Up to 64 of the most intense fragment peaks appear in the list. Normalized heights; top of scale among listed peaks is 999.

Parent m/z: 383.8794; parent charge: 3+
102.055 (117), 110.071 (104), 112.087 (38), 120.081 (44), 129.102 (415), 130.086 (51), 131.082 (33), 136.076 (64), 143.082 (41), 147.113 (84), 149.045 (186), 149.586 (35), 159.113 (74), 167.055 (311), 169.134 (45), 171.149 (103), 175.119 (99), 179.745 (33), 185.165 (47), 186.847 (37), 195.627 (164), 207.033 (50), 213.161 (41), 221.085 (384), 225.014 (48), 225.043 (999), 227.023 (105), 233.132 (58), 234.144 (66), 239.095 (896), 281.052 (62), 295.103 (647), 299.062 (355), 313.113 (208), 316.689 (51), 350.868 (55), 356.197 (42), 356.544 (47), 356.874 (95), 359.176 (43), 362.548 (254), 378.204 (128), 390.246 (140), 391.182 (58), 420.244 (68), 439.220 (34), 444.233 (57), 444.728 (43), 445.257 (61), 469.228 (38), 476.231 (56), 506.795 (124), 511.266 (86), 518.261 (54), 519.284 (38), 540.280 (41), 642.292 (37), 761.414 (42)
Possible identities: {"M[Oxidation]IKELESKR": 0.90}
Elemental formula: C48H88N14O16S
Error: -5.2 ppm
Intensity explained: 16%
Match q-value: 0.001
Observed mass: 1148.616 Da
Residues whose order the peaks leave open: M1-I2, S7-K8
Fragment assignments: y1 +R = 175.119 | y3 +SK = 390.246 | y3^2 = 195.627 | y4 +E = 519.284 | y5^2 +L = 316.689 | y6 +E = 761.414 | y7^2 +K = 445.257 | b4 = 518.261 | a2 = 233.132 | prec-64^3 = 362.548 | prec-17^3 = 378.204 | E immonium = 102.055 | R-17 immonium = 112.087

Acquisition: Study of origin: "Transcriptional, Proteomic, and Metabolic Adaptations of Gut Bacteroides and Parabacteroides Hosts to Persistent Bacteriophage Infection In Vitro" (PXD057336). Proteins were proteolysed with trypsin. Tandem mass spectra were obtained on Orbitrap Exploris 480 by means of HCD fragmentation.